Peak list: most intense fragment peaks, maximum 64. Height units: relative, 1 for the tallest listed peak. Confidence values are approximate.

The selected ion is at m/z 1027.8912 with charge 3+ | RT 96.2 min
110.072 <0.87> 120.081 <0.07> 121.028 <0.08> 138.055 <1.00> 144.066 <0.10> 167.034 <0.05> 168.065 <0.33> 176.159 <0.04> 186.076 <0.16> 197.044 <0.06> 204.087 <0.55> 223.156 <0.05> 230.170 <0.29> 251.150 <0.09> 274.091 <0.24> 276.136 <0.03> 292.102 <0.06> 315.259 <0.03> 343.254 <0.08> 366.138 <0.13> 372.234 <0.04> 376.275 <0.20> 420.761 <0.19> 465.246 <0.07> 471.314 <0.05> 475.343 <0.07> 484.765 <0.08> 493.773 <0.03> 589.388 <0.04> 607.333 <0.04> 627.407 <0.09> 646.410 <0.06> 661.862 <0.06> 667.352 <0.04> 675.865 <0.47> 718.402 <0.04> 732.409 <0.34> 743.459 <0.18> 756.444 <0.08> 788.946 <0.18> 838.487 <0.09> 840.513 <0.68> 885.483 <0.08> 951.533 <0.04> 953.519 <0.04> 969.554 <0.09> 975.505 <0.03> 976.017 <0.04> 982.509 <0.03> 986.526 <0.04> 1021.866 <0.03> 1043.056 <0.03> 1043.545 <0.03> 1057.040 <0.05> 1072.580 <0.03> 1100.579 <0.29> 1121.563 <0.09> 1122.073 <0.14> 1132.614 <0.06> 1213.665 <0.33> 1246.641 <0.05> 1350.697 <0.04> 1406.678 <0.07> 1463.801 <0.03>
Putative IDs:
1. [TMT6plex]-LQGVEETNIHLLVC[Carbamidomethyl]NYEPPGNVK[TMT6plex], high
Modified residues: a TMT 6/10/11-plex tag on the N-terminus, carbamidomethylation on C14 and a TMT 6/10/11-plex tag on K23
Chemical formula: C131[13C]8H223N33[15N]2O41S
Mass error: +4.8 ppm
Matched intensity: 63%
Cleavages seen: 21 of 22
Precursor neutral mass: 3080.652 Da
Order not fixed by the main ion series: G3-V4
Peak identities: 110.072 -> immonium H; 840.513 -> y6; 675.865 -> b10(2+); 732.409 -> b11(2+); 1213.665 -> b9; 1100.579 -> b8; 230.170 -> cleaved tag; 376.275 -> y1; 420.761 -> y6(2+); 788.946 -> b12(2+); 743.459 -> y5; 1122.073 -> b17(2+) M+1; 1121.563 -> b17(2+); 627.407 -> b4; 838.487 -> b13(2+); 969.554 -> y7; 251.150 -> internal IH; 885.483 -> b6; 756.444 -> b5; 343.254 -> b1; 1406.678 -> y10; 475.343 -> y2; 465.246 -> internal PPGNV; 646.410 -> y4; 1132.614 -> y8; 1057.040 -> b16(2+); 1246.641 -> y9; 223.156 -> internal IH-CO; 471.314 -> b2; 986.526 -> b7; 667.352 -> b10-NH3(2+); 1350.697 -> b10; 372.234 -> y5(2+); 951.533 -> y7-H2O; 589.388 -> y3; 1463.801 -> b11; 1072.580 -> a8; 975.505 -> b15(2+); 1021.866 -> precursor-H2O(3+); 315.259 -> a1

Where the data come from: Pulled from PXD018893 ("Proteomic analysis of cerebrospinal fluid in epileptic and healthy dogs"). Sample species: Canis lupus familiaris. Cerebrospinal fluid proteomes of healthy dogs, dogs with idiopathic epilepsy with or without antiepileptic medication, and dogs with seizures due to structural brain abnormalities were compared. Individual samples were TMT-labelled and multiplexed with a pooled internal standard. Recorded for this sample: material: cerebrospinal fluid. The peptides come from proteins digested with trypsin. Acquired on Q Exactive Plus.